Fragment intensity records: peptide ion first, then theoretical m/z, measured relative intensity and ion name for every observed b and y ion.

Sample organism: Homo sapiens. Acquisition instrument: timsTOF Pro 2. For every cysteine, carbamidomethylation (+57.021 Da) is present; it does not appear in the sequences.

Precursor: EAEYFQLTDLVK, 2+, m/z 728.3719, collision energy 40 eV
963.551   999 [y(8)] / 359.265   654 [y(3)] / 330.130   616 [b(3)] /
688.424   616 [y(6)] / 816.483   541 [y(7)] / 493.193   511 [b(4)] /
768.320   488 [b(6)] / 246.181   473 [y(2)] / 575.340   458 [y(5)] /
1255.657   353 [y(10)] / 1126.614   338 [y(9)] / 474.292   308 [y(4)] /
640.261   218 [b(5)]

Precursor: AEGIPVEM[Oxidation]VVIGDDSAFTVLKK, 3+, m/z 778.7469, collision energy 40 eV
982.524   999 [y(18)²⁺] / 258.108   934 [b(3)] / 696.356   675 [b(7)] /
893.545   574 [y(8)] / 388.292   518 [y(3)] / 1180.621   509 [y(11)] /
371.193   481 [b(4)] / 504.790   462 [y(9)²⁺] / 942.460   416 [b(9)] /
1293.705   166 [y(12)]

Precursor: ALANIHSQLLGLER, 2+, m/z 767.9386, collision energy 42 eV
256.166   999 [b(3)] / 474.267   951 [y(4)] / 835.442   823 [b(8)] /
948.526   735 [b(9)] / 304.162   719 [y(2)] / 828.494   687 [y(7)] /
1052.585   631 [y(9)] / 700.435   616 [y(6)] / 915.526   616 [y(8)] /
620.352   559 [b(6)] / 1061.610   543 [b(10)] / 483.293   512 [b(5)] /
370.208   480 [b(4)] / 1165.669   456 [y(10)] / 1279.712   384 [y(11)] /
1350.749   328 [y(12)] / 1360.758   280 [b(13)] / 587.351   224 [y(5)] /
707.383   168 [b(7)]

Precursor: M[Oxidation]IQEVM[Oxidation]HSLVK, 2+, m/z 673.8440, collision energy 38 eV
1086.561   999 [y(9)] / 901.391   924 [b(7)] / 583.356   903 [y(5)] /
389.185   765 [b(3)] / 446.297   755 [y(4)] / 829.460   755 [y(7)] /
1199.645   691 [y(10)] / 246.181   606 [y(2)] / 988.423   595 [b(8)] /
1101.507   584 [b(9)] / 1200.575   531 [b(10)] / 730.392   500 [y(6)] /
958.503   500 [y(8)] / 764.332   446 [b(6)] / 518.228   436 [b(4)]

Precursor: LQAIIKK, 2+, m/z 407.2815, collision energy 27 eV
501.376   999 [y(4)] / 572.413   988 [y(5)] / 426.271   935 [b(4)] /
388.292   881 [y(3)] / 313.187   655 [b(3)] / 700.472   505 [y(6)] /
275.208   97 [y(2)]

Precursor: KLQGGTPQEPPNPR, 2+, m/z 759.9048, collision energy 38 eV
709.363   999 [y(6)] / 1390.707   906 [y(13)] / 483.267   825 [y(4)] /
427.266   732 [b(4)] / 585.336   639 [b(6)] / 272.172   616 [y(2)] /
580.320   604 [y(5)] / 934.474   569 [y(8)] / 1036.542   546 [b(10)] /
1149.565   500 [y(11)] / 939.489   430 [b(9)]

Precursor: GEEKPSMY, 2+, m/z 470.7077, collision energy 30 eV
625.301   999 [y(5)] / 628.294   422 [b(6)] / 754.344   402 [y(6)] /
759.334   396 [b(7)] / 497.206   322 [y(4)]